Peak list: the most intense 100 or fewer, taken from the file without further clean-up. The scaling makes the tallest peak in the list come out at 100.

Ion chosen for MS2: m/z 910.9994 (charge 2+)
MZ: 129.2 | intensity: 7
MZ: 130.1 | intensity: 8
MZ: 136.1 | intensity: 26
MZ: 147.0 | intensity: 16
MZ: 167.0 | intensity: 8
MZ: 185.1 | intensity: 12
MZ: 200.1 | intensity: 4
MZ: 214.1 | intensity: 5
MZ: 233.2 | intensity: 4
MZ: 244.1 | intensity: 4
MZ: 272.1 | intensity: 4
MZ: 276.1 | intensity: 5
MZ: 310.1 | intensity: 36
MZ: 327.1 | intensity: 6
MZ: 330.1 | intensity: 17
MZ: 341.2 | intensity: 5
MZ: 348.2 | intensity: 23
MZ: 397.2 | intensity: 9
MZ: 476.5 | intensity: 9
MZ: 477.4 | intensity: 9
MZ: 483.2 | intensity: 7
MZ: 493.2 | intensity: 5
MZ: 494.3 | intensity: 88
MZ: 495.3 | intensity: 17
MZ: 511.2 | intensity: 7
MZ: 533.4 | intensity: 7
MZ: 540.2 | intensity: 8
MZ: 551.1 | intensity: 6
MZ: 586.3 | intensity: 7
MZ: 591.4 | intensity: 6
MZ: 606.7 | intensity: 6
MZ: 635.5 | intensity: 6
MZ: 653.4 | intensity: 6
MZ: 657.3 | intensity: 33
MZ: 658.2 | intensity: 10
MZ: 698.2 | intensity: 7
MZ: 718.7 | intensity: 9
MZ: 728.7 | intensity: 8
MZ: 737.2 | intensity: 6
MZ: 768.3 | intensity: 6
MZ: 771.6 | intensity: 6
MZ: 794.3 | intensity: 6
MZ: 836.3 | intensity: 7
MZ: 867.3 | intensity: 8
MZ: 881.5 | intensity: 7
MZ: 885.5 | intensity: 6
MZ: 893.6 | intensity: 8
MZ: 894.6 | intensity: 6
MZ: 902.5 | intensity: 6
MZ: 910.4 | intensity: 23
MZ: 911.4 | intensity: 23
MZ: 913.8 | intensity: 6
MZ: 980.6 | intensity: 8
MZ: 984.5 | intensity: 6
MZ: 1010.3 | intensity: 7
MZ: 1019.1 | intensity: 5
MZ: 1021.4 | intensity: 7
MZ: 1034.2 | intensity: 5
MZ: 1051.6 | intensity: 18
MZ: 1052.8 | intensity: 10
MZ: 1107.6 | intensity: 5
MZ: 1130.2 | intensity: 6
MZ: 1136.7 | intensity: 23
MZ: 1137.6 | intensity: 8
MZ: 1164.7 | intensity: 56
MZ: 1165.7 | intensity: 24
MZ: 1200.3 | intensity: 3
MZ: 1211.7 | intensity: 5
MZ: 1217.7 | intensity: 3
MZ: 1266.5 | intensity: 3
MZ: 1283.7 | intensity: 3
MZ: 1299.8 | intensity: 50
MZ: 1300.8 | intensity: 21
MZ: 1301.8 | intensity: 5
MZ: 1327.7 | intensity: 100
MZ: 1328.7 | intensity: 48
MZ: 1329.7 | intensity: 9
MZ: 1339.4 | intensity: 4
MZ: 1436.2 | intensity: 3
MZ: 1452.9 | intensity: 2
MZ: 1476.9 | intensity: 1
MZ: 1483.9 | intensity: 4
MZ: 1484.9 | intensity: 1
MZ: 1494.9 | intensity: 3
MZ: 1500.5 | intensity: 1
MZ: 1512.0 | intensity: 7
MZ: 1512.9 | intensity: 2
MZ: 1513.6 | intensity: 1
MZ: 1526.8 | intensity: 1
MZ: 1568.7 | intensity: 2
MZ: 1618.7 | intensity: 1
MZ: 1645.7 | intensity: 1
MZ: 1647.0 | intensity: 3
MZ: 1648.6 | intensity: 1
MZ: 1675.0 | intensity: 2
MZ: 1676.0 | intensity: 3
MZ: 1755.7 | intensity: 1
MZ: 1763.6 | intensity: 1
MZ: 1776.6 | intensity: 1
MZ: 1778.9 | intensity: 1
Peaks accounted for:
  147.0 y_1 +Q
  310.1 y_2 +Y
  397.2 y_3 +S
  494.3 y_4 +P
  657.3 y_5 +Y
  1211.7 y_10
  214.1 b_2 +VN
  327.1 b_3 +L
  511.2 b_5 +LA
  881.5 b_8 +VRD
  980.6 b_9 +V
  1051.6 b_10 +A
  1164.7 b_11 +L
  1327.7 b_12 +Y
  1675.0 b_15 +PSY
  130.1 y_1-17
  493.2 b_5-18
  1136.7 a_11
  1299.8 a_12
  1483.9 a_14
  136.1 imm. Y
  495.3 y_4 M+1
  658.2 y_5 M+1
  1052.8 b_10 M+1
  1165.7 b_11 M+1
  1328.7 b_12 M+1
Call: VNLLAVRDVALYPSYQ
Probability: 0.99
Modifications: none
Molecular formula: C84H133N21O24
Share of listed intensity explained: 58%
Cleavages seen: 12 of 15
Source protein: Protein FAM83D (FAM83D, Q9H4H8)
Observed mass: 1819.984 Da

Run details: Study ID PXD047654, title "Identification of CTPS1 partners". Organism of origin: Homo sapiens. Experimental condition: strain: HEK293T; material: cells; extract: GFP-Trap immunoprecipitate, on-bead tryptic digest. Proteins were proteolysed with trypsin. Acquired on Orbitrap Fusion with HCD. Fragment masses are of low resolution, good to about 0.5 m/z.